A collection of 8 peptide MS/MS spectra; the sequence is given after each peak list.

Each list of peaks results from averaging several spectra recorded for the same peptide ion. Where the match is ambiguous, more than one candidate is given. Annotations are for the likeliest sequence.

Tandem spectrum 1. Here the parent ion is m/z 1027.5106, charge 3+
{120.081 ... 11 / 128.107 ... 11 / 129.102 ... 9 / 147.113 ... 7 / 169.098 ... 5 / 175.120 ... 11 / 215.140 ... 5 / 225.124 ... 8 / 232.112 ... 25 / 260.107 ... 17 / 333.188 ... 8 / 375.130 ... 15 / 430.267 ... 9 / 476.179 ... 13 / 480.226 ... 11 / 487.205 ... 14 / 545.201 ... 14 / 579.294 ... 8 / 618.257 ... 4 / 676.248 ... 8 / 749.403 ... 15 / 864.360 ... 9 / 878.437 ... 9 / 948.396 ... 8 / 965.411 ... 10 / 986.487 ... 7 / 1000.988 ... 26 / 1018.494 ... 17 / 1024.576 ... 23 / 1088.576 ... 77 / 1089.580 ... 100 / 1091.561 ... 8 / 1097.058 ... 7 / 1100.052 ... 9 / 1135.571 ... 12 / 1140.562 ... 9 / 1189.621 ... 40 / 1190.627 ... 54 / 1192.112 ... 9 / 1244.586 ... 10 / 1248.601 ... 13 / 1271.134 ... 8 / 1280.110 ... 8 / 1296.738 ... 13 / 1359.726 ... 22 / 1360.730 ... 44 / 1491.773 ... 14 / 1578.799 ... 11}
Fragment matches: 175.120: y1; 333.188: y3; 480.226: y4; 579.294: y5; 749.403: y7; 878.437: y8; 1088.576: y10; 1189.621: y11; 1359.726: y13; 1024.576: y10-CH4SO; 1018.494: y19-NH3²⁺; 375.130: int C[Carbamidomethyl]VD; 476.179: int C[Carbamidomethyl]VDT; 1089.580: y10+i; 1190.627: y11+i
Best match: GGSVSAIRN[Deamidated]GKC[Carbamidomethyl]VDTSMGLTPLEGLVM[Oxidation]GTR [90%]
Matched intensity: 53%

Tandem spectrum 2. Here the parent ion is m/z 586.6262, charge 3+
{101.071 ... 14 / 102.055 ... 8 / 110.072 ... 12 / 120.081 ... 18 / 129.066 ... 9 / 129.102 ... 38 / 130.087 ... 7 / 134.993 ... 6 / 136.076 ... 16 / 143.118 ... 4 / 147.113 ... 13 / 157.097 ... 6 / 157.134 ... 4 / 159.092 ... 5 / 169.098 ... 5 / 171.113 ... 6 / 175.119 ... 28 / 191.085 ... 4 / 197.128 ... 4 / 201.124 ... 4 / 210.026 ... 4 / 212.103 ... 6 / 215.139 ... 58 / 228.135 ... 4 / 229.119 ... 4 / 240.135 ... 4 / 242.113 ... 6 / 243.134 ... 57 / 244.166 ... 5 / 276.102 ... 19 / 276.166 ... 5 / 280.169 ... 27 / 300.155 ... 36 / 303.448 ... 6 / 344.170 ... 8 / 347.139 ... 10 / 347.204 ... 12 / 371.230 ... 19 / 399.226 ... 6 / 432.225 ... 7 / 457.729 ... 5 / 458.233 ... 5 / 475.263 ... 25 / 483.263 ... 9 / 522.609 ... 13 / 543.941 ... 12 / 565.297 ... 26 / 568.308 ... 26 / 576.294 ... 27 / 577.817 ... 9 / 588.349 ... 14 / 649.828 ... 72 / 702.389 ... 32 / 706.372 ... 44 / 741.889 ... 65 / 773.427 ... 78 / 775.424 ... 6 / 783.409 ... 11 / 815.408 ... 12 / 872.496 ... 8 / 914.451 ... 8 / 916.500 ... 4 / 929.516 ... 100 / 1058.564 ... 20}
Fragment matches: 175.119: y1; 280.169: y4²⁺; 483.263: y7²⁺; 576.294: y9²⁺; 649.828: y10²⁺; 706.372: y11²⁺; 741.889: y12²⁺; 815.408: y13²⁺; 543.941: y13³⁺; 129.066: b2; 276.102: b3; 347.139: b4; 783.409: y13-CH4SO²⁺; 212.103: b3-CH4SO; 101.071: a2; 565.297: prec-CH4SO³⁺; 102.055: imm(E); 120.081: imm(F); 136.076: imm(Y)
Best match: GAM[Oxidation]ALFGEKYDERVR [99%]
Matched intensity: 38%

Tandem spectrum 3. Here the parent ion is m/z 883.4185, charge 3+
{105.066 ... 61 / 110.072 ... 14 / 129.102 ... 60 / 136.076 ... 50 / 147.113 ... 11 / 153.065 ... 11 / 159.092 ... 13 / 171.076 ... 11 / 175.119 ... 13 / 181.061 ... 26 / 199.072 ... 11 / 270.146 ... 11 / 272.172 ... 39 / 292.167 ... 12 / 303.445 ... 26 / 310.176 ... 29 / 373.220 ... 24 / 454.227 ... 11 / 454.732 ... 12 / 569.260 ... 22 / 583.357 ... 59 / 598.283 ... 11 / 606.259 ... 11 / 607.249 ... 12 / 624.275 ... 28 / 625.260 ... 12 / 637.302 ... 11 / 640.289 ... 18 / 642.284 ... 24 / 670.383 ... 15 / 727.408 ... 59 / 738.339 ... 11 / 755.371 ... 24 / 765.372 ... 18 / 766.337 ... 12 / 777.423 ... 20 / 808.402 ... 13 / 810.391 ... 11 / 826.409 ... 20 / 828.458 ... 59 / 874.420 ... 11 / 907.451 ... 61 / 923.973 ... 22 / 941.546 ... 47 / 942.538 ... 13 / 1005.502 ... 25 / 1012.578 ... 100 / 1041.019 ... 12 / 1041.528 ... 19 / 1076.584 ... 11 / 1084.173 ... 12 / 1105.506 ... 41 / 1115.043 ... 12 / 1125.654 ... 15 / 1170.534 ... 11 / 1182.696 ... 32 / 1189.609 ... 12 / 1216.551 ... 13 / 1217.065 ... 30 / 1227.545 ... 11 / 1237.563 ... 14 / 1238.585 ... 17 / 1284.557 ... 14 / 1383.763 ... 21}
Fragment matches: 147.113: y1; 777.423: y7; 1076.584: y9; 923.973: y16²⁺; 1005.502: y17²⁺; 1041.019: y18²⁺; 129.102: y1-H2O; 373.220: y3-NH3; 1170.534: y20-NH3²⁺; 136.076: imm(Y); 159.092: imm(W); 1041.528: y18²⁺+i
Best match: GAYEM[Oxidation]AYSQQENALWLATSQSRK [90%]
Matched intensity: 19%

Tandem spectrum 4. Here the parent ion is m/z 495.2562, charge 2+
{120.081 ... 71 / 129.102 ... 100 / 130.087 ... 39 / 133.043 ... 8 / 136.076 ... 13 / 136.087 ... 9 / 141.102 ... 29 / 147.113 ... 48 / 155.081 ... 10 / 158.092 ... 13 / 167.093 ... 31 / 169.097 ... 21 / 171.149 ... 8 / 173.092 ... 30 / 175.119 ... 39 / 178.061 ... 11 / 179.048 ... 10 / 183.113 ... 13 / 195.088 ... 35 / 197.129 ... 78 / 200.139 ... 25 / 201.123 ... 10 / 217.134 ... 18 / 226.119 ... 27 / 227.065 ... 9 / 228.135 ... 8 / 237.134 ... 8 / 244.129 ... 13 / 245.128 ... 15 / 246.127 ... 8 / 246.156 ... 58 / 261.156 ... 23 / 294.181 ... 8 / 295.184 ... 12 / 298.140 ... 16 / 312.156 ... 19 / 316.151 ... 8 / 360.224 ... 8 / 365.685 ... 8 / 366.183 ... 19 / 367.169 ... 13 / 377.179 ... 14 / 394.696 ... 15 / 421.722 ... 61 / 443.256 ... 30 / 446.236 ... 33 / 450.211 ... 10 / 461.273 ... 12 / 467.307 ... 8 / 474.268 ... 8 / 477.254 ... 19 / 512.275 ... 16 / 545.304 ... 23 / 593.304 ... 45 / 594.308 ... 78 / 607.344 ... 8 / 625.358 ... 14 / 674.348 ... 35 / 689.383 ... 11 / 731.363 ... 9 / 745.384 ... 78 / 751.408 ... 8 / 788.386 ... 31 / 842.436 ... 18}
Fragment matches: 147.113: y1; 360.224: y4; 474.268: y5; 545.304: y6; 674.348: y7; 745.384: y8; 842.436: y9; 421.722: y9²⁺; 245.128: b2; 129.102: y1-H2O; 130.087: y1-NH3; 217.134: a2; 298.140: int PAE; 120.081: imm(F)
Best match: FPAEANGGVK [99%]
Matched intensity: 35%

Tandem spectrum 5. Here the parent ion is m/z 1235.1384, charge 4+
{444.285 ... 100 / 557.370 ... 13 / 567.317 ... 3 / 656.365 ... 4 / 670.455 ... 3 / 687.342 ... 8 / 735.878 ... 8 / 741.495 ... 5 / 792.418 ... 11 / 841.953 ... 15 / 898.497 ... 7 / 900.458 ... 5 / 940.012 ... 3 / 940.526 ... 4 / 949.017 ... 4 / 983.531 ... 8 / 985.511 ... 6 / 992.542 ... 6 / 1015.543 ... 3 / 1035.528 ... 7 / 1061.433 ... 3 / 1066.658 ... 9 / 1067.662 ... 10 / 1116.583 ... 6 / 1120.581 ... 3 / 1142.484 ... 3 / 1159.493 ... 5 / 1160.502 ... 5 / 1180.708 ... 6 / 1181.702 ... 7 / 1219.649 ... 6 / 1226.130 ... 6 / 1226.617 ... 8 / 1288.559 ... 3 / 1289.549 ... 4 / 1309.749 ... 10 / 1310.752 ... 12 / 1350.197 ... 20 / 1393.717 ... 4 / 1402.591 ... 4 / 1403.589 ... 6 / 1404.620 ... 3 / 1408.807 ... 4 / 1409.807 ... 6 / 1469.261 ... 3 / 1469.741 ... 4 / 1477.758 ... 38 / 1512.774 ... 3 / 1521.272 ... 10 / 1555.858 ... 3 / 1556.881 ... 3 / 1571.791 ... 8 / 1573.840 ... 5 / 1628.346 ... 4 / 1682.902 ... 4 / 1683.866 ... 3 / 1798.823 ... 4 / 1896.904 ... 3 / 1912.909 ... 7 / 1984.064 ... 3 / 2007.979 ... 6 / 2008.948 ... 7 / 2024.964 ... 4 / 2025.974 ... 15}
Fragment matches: 687.342: y6; 1035.528: y9; 1219.649: y11; 1350.197: y26²⁺; 900.458: y26³⁺; 1393.717: y27²⁺; 1477.758: y29²⁺; 985.511: y29³⁺; 1521.272: y30²⁺; 1571.791: y31²⁺; 1628.346: y32²⁺; 1015.543: b9; 1116.583: b10; 735.878: b14²⁺; 792.418: b15²⁺; 1682.902: b16; 841.953: b16²⁺; 898.497: b17²⁺; 949.017: b18²⁺; 1984.064: b19; 992.542: b19²⁺; 1469.261: b29²⁺; 1555.858: y15-H2O; 1512.774: y30-NH3²⁺; 940.012: b18-H2O²⁺; 983.531: b19-H2O²⁺; 567.317: int PAADLV; 940.526: b18-H2O²⁺+i; 1469.741: b29²⁺+i; 1556.881: y15-H2O+i
Best match: FKGLHGDLFTPAADLVLTSPASPATNDAEQEAVAALVALGYKPQEASR [90%]
Matched intensity: 42%

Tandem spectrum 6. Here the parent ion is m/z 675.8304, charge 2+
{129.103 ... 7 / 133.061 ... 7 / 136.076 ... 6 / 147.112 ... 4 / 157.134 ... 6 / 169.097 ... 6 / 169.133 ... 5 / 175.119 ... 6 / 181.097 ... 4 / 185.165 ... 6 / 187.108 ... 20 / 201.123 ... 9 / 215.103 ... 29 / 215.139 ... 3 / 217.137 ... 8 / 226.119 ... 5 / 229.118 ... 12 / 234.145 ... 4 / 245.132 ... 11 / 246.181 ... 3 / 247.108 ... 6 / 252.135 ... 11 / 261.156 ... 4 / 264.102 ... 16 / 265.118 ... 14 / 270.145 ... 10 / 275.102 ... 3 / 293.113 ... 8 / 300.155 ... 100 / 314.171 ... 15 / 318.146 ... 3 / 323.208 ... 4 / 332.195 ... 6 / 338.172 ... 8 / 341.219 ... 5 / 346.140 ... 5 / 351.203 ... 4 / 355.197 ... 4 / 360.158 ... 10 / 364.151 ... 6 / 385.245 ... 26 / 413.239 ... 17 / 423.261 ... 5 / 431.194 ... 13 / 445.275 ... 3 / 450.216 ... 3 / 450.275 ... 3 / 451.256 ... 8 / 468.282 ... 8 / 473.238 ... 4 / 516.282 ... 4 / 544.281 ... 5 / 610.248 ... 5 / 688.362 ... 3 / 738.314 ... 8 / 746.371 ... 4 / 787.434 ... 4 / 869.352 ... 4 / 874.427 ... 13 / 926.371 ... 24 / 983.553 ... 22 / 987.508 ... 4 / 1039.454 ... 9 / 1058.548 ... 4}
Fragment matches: 147.112: y1; 261.156: y2; 332.195: y3; 445.275: y4; 338.172: y6²⁺; 746.371: y7; 874.427: y9; 987.508: y10; 1058.548: y11; 293.113: b2; 364.151: b3; 129.103: y1-H2O; 275.102: b2-H2O; 346.140: b3-H2O; 265.118: a2; 136.076: imm(Y)
Best match: EYALGAADDIANK [99%]
Matched intensity: 16%

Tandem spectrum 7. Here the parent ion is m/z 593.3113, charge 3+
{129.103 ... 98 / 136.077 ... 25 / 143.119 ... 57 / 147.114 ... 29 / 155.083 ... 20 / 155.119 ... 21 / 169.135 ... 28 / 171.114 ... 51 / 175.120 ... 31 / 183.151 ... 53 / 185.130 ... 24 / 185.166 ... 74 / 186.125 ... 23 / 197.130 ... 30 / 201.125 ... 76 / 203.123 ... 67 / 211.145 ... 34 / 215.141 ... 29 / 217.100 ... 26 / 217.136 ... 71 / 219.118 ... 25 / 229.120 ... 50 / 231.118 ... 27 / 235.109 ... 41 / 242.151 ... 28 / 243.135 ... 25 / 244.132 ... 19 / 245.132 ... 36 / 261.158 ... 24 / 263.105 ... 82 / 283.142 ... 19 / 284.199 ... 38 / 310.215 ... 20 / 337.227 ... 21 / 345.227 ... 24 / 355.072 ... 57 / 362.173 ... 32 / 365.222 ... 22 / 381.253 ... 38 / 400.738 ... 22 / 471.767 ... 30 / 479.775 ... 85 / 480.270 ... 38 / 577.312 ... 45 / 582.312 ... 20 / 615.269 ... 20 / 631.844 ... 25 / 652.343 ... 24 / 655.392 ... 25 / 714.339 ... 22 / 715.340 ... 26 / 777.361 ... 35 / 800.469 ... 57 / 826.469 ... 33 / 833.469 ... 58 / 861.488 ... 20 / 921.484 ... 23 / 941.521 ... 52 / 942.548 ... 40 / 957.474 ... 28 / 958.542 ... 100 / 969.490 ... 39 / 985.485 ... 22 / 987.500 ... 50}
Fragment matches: 147.114: y1; 261.158: y2; 861.488: y7; 958.542: y8; 479.775: y8²⁺; 652.343: y11²⁺; 263.105: b2; 362.173: b3; 129.103: y1-H2O; 244.132: y2-NH3; 941.521: y8-NH3; 235.109: a2; 480.270: y8²⁺+i
Best match: FDVIVMDPPKFVENK [99%]
Matched intensity: 26%

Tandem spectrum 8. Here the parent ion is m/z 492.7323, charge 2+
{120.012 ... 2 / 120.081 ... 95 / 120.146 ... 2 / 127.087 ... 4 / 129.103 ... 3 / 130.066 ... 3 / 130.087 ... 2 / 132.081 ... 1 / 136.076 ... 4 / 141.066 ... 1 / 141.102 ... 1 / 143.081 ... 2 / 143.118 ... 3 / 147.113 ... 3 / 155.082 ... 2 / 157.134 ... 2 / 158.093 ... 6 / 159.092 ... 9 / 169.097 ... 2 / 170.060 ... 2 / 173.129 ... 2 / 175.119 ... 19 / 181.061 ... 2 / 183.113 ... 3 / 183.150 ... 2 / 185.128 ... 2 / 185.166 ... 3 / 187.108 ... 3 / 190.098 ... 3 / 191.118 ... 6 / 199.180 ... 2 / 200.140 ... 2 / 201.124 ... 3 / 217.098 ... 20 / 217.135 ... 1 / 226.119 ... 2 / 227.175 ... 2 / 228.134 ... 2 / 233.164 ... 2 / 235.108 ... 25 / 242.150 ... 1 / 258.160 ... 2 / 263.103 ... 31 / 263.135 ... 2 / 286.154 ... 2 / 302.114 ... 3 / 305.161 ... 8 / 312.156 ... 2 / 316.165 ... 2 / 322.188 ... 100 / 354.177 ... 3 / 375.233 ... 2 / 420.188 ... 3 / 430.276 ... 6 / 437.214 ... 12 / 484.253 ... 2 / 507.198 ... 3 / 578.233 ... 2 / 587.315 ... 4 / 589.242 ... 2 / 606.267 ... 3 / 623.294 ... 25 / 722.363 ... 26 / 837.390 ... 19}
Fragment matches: 175.119: y1; 322.188: y2; 437.214: y3; 623.294: y4; 722.363: y5; 837.390: y6; 263.103: b2; 158.093: y1-NH3; 305.161: y2-NH3; 420.188: y3-NH3; 606.267: y4-NH3; 235.108: a2; 258.160: int VW-CO; 286.154: int VW; 302.114: int WD; 120.081: imm(F); 159.092: imm(W)
Best match: FDVWDFR [99%]
Matched intensity: 75%

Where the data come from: The sample originates from Escherichia coli. Fragmented using HCD.